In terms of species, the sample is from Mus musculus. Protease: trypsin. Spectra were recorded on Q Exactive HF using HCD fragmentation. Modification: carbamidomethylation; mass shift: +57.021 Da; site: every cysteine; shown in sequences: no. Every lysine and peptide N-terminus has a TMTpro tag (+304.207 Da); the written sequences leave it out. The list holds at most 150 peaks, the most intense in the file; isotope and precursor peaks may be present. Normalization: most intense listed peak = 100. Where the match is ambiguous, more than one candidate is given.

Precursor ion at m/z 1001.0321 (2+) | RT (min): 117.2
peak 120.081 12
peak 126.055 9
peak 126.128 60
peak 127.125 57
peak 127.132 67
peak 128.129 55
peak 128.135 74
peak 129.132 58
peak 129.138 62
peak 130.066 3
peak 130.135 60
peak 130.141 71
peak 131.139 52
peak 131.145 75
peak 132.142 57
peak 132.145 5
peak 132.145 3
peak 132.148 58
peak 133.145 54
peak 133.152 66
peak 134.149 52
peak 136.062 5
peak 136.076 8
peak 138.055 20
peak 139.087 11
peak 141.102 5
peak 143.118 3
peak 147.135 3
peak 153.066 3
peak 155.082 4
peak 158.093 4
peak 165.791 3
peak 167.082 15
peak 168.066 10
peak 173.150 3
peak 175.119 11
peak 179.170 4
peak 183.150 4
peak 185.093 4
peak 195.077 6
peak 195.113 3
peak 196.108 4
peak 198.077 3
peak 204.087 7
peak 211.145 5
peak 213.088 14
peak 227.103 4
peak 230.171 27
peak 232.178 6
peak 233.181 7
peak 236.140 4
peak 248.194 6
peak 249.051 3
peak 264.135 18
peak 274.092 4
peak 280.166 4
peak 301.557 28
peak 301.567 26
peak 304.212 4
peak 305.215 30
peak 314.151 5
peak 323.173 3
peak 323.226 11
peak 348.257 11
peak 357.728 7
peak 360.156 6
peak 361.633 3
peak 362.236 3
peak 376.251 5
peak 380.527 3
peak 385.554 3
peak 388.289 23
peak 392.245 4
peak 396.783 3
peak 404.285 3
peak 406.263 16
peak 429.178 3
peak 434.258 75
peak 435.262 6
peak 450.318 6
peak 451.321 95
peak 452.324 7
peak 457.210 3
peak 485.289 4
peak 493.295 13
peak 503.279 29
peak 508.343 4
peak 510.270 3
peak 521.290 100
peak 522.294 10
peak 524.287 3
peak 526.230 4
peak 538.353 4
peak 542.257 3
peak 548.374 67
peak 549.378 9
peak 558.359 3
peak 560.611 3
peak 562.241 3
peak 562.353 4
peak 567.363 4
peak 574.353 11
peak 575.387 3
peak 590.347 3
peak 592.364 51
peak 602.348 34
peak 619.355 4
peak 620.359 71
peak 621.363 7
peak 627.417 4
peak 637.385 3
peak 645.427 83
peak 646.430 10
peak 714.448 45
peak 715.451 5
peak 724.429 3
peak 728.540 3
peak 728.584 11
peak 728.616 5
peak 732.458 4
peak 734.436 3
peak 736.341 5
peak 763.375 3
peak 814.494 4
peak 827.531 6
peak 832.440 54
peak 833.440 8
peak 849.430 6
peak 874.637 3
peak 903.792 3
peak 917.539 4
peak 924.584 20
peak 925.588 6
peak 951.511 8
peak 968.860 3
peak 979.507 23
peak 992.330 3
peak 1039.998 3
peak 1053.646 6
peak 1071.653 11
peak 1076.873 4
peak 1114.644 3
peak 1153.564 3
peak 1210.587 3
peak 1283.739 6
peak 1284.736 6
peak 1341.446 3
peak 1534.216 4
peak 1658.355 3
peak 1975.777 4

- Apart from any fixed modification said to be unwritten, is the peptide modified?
  Yes. Reportable: phosphorylation on S9.

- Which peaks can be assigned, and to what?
    451.321 y1
  548.374 y2
  645.427 y3
  434.258 b1
  521.290 b2
  620.359 b3
  832.440 b5
  979.507 b6
  627.417 y3-H2O
  714.448 y4-H3PO4
  827.531 y5-H3PO4
  924.584 y6-H3PO4
  1071.653 y7-H3PO4
  1283.739 y9-H3PO4
  503.279 b2-H2O
  602.348 b3-H2O
  406.263 a1
  493.295 a2
  592.364 a3
  951.511 a6
  183.150 int PL-CO
  185.093 int PD-CO
  195.113 int PP
  211.145 int PL
  213.088 int PD
  360.156 int PDF
  457.210 int PDFP
  120.081 immonium F
  305.215 whole tag
  126.128 reporter
  127.125 reporter
  127.132 reporter
  128.129 reporter
  128.135 reporter
  129.132 reporter
  129.138 reporter
  130.135 reporter
  130.141 reporter
  131.139 reporter
  131.145 reporter
  132.142 reporter
  132.145 reporter
  132.145 reporter
  132.148 reporter
  133.145 reporter
  133.152 reporter
  134.149 reporter
  435.262 b1 13C
  452.324 y1 13C
  522.294 b2 13C
  549.378 y2 13C
  621.363 b3 13C
  646.430 y3 13C
  715.451 y4-H3PO4 13C
  833.440 b5 13C
  925.588 y6-H3PO4 13C
  1284.736 y9-H3PO4 13C

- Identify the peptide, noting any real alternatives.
  ESVPDFPLS[+79.9663]PPK
Estimated confidence: very high

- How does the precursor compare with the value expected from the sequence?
  -1.0 ppm, based on a calculated m/z of 1001.0331.

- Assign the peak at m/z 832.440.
  m/z 832.440 corresponds to b5, i.e. the first 5 residues (ESVPD), charge 1+.

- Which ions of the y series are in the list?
  y1, y2 and y3.